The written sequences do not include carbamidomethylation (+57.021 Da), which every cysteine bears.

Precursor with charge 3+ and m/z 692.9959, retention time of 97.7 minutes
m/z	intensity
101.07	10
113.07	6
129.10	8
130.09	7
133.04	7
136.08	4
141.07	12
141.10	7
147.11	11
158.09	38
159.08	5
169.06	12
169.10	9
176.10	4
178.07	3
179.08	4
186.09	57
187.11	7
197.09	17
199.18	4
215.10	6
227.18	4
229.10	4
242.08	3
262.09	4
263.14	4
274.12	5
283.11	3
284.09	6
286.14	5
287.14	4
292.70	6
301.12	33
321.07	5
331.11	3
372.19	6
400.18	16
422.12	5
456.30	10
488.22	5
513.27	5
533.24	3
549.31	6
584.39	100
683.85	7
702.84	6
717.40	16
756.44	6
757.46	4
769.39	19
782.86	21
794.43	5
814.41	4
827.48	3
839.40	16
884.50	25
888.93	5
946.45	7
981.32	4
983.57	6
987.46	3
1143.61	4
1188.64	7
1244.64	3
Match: NADVICCTCVGAGDPRLAK
Conf.: confident
Also possible: none close
Theoretical neutral mass: 2075.9551 Da
Matched intensity: 70%
Bond coverage: 13 of 18
Protein: Regulator of nonsense transcripts 1 (UPF1, Q92900)
Position in protein: 620-638
Organism: Homo sapiens
Neutral mass: 2075.966 Da
Assignments:
101.07	10	?
113.07	6	?
129.10	8	y1-H2O
130.09	7	y1-NH3
133.04	7	C(cam) immonium
136.08	4	?
141.07	12	?
141.10	7	?
147.11	11	y1
158.09	38	a2
159.08	5	?
169.06	12	b2-NH3
169.10	9	?
176.10	4	?
178.07	3	?
179.08	4	?
186.09	57	b2
187.11	7	internal DV-CO
197.09	17	?
199.18	4	?
215.10	6	internal DV
227.18	4	?
229.10	4	?
242.08	3	?
262.09	4	internal CT
263.14	4	?
274.12	5	internal IC
283.11	3	b3-H2O
284.09	6	b3-NH3
286.14	5	internal ADV
287.14	4	?
292.70	6	y5 2+
301.12	33	b3
321.07	5	internal CC
331.11	3	?
372.19	6	a4
400.18	16	b4
422.12	5	internal CCT
456.30	10	?
488.22	5	internal DVIC
513.27	5	b5
533.24	3	?
549.31	6	?
584.39	100	y5
683.85	7	?
702.84	6	y13 2+
717.40	16	?
756.44	6	y7
757.46	4	?
769.39	19	?
782.86	21	y14 2+
794.43	5	?
814.41	4	?
827.48	3	y8
839.40	16	y15 2+
884.50	25	y9
888.93	5	y16 2+
946.45	7	y17 2+
981.32	4	?
983.57	6	y10
987.46	3	?
1143.61	4	y11
1188.64	7	?
1244.64	3	y12

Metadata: organism=Homo sapiens. Fragmentation used: HCD.